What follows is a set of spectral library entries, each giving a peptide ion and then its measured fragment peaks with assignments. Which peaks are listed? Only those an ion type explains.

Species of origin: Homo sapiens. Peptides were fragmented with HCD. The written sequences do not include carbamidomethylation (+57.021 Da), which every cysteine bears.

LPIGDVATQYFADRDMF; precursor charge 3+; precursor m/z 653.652
120.081[100%] imm F
136.076[81%] imm Y
166.087[30%] y1
183.150[9%] a2
211.145[20%] b2
381.250[8%] b4
383.192[8%] int(PIGD)
496.279[9%] b5
553.302[8%] int(PIGDVA)
568.259[8%] y4
595.342[22%] b6
666.386[21%] b7
683.280[26%] y5
749.421[11%] b8-H2O
754.321[91%] y6
831.915[8%] b15 2+
895.497[31%] b9
901.387[87%] y7
1058.547[9%] b10
1064.457[55%] y8
ID confidence: 0.99

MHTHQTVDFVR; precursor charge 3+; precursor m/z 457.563
110.072[39%] imm H
120.082[24%] imm F
158.093[6%] y1-NH3
175.120[51%] y1
211.120[7%] int(HT-CO)
221.103[15%] int(HT-H2O)
235.109[5%] int(DF-CO)
239.115[49%] int(HT)
240.115[12%] int(HT) M+1
241.114[7%] a2
257.162[12%] y2-NH3
263.103[12%] int(DF)
269.108[42%] b2
274.190[13%] y2
318.142[22%] b5 2+
352.145[6%] b3-H2O
359.661[18%] b6-H2O 2+
360.158[5%] b6-NH3 2+
367.174[12%] int(THQ)
368.665[6%] b6 2+
370.158[13%] b3
421.258[75%] y3
423.730[19%] y7-H2O 2+
507.216[16%] b4
536.286[100%] y4
551.783[5%] y9 2+
611.308[13%] y10-H2O 2+
620.318[12%] y10 2+
635.357[43%] y5
736.409[49%] y6
846.458[6%] y7-H2O
847.442[11%] y7-NH3
864.463[25%] y7
1001.513[12%] y8
ID confidence: 0.99

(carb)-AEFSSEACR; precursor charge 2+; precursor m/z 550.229
115.051[66%] b1
120.081[57%] imm F
158.093[4%] y1-NH3
173.092[15%] int(EA-CO)
175.071[2%] int(SS)
175.119[21%] y1
201.087[25%] int(EA)
207.113[6%] int(FS-CO)
216.099[4%] a2
235.108[9%] int(FS)
244.093[54%] b2
318.124[7%] y2-NH3
335.150[9%] y2
363.167[2%] a3
389.161[3%] y3-NH3
391.163[11%] b3
406.188[26%] y3
478.192[2%] b4
517.222[2%] y4-H2O
535.230[24%] y4
622.263[50%] y5
691.289[5%] y6-H2O
709.294[100%] y6
856.361[50%] y7
967.390[4%] y8-H2O
ID confidence: 0.99

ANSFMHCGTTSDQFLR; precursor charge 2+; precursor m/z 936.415
120.081[9%] imm F
175.119[20%] y1
186.087[14%] b2
216.098[7%] int(DQ-CO)
244.093[7%] int(DQ)
255.109[27%] b3-H2O
269.107[11%] int(MH)
273.120[31%] b3
298.097[18%] int(HC)
349.151[9%] int(NSF)
392.195[8%] a4
402.177[23%] b4-H2O
420.189[11%] b4
545.324[6%] y4-H2O
563.330[42%] y4
660.293[20%] a6
661.301[36%] y11 2+
688.287[25%] b6
765.398[12%] y6
843.883[9%] y14 2+
848.330[7%] b7
866.450[12%] y7
927.415[8%] precursor-H2O 2+
967.500[8%] y8
1024.507[60%] y9
1184.537[100%] y10
1321.595[48%] y11
1452.639[16%] y12
ID confidence: 0.99